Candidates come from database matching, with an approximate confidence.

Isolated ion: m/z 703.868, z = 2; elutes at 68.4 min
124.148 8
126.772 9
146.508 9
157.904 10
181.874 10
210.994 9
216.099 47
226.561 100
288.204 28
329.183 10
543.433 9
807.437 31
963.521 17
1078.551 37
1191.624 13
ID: TNIDGVYAIGDIR
Match confidence: good, 90%
Modifications: none
Molecular formula: C61H99N17O21
Theoretical neutral mass: 1405.7201 Da
Explained intensity: 53%
Source protein: Dihydrolipoyl dehydrogenase (SAMN02745226_00023, A0A1M7RQX1)
Protein positions: 294-306
Organism: Fervidobacterium gondwanense
What each peak is:
b2+: 216.099
y2+: 288.204
b3+: 329.183
y7+: 807.437
y9+: 963.521
y10+: 1078.551
y11+: 1191.624

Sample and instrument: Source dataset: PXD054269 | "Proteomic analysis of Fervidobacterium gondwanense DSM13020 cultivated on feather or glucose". The biological material was derived from Fervidobacterium gondwanense DSM 13020. Recorded for this sample: strain: DSM 13020; genome: CP126501. Digested with trypsin. What were the spectra measured on? Orbitrap Exploris 480.